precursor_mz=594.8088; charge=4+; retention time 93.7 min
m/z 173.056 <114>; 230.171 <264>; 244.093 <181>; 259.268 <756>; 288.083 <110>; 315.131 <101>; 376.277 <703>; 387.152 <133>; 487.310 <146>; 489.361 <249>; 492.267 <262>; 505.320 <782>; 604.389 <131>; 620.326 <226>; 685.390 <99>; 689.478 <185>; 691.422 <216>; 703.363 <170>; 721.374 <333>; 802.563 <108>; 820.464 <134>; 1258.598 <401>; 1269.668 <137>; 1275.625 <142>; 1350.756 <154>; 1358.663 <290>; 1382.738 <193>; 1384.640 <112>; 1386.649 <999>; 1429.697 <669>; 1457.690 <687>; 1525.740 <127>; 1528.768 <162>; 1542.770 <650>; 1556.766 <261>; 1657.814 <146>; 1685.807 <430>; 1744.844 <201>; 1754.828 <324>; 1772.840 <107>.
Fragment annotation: 376.277 -> y(1) +K(tmt) | 505.320 -> y(2) +E | 604.389 -> y(3) +V | 691.422 -> y(4) +S | 820.464 -> y(5) +E | 1382.738 -> y(10) | 1542.770 -> y(11) +C(cam) | 492.267 -> b(2) +(tmt)-FD | 620.326 -> b(3) +Q | 721.374 -> b(4) +T | 1258.598 -> b(8) | 1386.649 -> b(9) +Q | 1457.690 -> b(10) +A | 1556.766 -> b(11) +V | 1685.807 -> b(12) +E | 1772.840 -> b(13) +S | 487.310 -> y(2)-H2O | 1525.740 -> y(11)-NH3 | 703.363 -> b(4)-H2O | 1754.828 -> b(13)-H2O | 1358.663 -> a(9) | 1429.697 -> a(10) | 1528.768 -> a(11) | 1657.814 -> a(12) | 1744.844 -> a(13) | 244.093 -> int. DQ | 230.171 -> cleaved tag
Rank 1: (tmt)-FDQTIC(cam)LEQAVESVEK(tmt), carrying a sodium ion in place of a proton (+21.982 Da) at an undetermined site, 90%
Taxon: Bacillus subtilis

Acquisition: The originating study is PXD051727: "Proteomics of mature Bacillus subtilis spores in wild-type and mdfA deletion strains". Organism of origin: Bacillus subtilis PY79. Sample conditions: strain: PY79; material: mature spores; extract: high pH reversed-phase peptide fraction; fraction: 3. The digestion used trypsin. Acquisition instrument: Orbitrap Fusion.